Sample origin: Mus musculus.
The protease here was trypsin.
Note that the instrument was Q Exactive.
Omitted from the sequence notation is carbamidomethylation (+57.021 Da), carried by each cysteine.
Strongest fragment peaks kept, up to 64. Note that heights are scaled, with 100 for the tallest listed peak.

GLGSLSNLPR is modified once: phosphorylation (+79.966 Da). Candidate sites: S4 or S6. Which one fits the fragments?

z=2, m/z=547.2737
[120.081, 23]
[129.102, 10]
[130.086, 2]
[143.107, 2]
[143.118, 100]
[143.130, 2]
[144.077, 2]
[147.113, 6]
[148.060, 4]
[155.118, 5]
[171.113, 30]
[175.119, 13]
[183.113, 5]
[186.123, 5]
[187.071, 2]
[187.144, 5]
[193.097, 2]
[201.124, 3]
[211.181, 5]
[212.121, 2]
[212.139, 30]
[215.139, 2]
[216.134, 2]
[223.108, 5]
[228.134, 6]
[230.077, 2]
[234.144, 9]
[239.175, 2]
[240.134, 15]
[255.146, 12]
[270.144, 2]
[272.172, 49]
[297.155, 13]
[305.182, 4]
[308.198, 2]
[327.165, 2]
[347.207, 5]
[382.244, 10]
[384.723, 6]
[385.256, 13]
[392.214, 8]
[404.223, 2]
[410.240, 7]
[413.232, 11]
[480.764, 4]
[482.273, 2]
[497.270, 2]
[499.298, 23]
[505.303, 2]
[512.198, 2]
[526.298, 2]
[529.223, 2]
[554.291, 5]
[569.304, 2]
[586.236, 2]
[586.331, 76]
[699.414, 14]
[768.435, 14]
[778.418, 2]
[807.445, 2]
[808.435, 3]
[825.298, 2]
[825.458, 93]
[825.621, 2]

GLGS[Phospho]LSNLPR, with S4 as the site. y5 at 586.331 and y6 at 699.414 can be explained by S4 but not by S6.

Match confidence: 0.99
Peak assignments: 143.12 (a2); 171.11 (b2); 175.12 (y1); 183.11 (int(LS-H2O)); 201.12 (int(LS)); 228.13 (b3); 255.15 (y2-NH3); 272.17 (y2); 297.16 (b4-H3PO4); 384.72 (y7-H3PO4 2+); 385.26 (y3); 410.24 (b5-H3PO4); 413.23 (y8-H3PO4 2+); 482.27 (y4-NH3); 497.27 (b6-H3PO4); 499.30 (y4); 569.30 (y5-NH3); 586.33 (y5); 699.41 (y6); 768.44 (y7-H3PO4); 825.46 (y8-H3PO4)